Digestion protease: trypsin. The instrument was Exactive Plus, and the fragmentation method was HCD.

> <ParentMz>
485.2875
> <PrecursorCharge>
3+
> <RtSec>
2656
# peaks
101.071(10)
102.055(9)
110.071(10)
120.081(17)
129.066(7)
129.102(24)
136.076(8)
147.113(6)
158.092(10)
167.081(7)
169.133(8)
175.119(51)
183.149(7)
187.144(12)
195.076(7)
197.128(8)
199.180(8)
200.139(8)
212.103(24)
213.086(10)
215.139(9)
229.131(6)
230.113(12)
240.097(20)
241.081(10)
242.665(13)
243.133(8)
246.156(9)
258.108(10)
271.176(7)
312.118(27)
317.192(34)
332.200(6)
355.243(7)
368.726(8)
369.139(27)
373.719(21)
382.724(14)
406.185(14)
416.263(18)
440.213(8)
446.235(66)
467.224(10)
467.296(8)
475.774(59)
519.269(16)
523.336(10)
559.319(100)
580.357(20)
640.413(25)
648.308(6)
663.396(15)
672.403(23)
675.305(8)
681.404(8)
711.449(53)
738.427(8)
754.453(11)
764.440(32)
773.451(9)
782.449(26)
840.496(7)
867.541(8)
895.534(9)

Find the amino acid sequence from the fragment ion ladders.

The precursor appears at m/z 485.2875 with charge 3+; its neutral mass is 1452.841 Da.

We read the y series from the C-terminus, starting from water plus a proton (19.018):
y1 175.119: +156.101 = R
y2 246.156: +71.037 = A
y3 317.192: +71.036 = A
y4 446.235: +129.043 = E
y5 559.319: +113.084 = L/I
y6 672.403: +113.084 = L/I
y7 773.451: +101.048 = T
Difference between MH+ and the last y ion: 680.40 = a gap that this step does not resolve

b series (read from the N-terminus; start 1.007, a proton):
b ion 355.243: +354.236 = a gap that this step does not resolve
b ion 523.336: +168.093 = possibly A + P (order not shown)
b ion 580.357: +57.021 = G
b ion 681.404: +101.047 = T
b ion 782.449: +101.045 = T
b ion 895.534: +113.085 = L/I

Combined: <gap 354.236><gap 168.093>GTTLLEAAR. These steps give only the mass of each gap. L is written for L/I.

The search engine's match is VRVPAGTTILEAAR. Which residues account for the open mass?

354.236: VRV, 354.238 by calculation
168.093: PA, 168.090 by calculation
The peptide's calculated mass is 1452.841 Da.

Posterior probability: 99%
Fragment annotation:
  175.119 y1
  246.156 y2
  317.192 y3
  446.235 y4
  559.319 y5
  672.403 y6
  773.451 y7
  355.243 b3
  523.336 b5
  580.357 b6
  681.404 b7
  782.449 b8
  895.534 b9
  158.092 y1-NH3
  229.131 y2-NH3
  120.081 b2-NH3++
  663.396 b7-H2O
  332.200 b7-H2O++
  764.440 b8-H2O
  382.724 b8-H2O++
  754.453 a8
  867.541 a9
  101.071 int. AG-CO
  129.066 int. AG
  169.133 int. VP-CO
  187.144 int. TI-CO
  197.128 int. VP
  212.103 int. AGT-H2O
  215.139 int. TI
  230.113 int. AGT
  243.133 int. LE
  102.055 imm(E)